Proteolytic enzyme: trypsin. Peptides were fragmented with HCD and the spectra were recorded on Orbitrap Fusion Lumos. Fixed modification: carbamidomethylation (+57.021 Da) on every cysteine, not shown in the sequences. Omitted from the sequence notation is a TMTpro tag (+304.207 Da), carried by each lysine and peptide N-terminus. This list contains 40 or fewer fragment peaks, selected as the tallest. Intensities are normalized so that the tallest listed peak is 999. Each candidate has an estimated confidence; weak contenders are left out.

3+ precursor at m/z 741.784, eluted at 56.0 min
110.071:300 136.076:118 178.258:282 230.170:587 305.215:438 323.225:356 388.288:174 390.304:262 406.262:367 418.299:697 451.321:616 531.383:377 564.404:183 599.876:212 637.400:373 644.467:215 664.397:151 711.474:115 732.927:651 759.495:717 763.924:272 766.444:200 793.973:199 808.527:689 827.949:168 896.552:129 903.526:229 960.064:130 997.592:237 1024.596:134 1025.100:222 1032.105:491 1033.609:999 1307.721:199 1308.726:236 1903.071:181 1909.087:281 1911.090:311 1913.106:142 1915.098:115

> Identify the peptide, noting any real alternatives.
IILDHEKEWK, almost certain

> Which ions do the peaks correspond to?
451.321: y1
637.400: y2
766.444: y3
599.876: y4 2+
664.397: y5 2+
732.927: y6 2+
903.526: y9 2+
418.299: b1
531.383: b2
644.467: b3
759.495: b4
896.552: b5
793.973: b8 2+
390.304: a1
110.071: immonium H
305.215: cleaved tag

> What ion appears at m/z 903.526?
m/z 903.526 = y9 2+; the last 9 residues (ILDHEKEWK), charge 2+.

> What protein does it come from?
Arginine--tRNA ligase, cytoplasmic (Rars1, Q9D0I9), residues 564 to 573.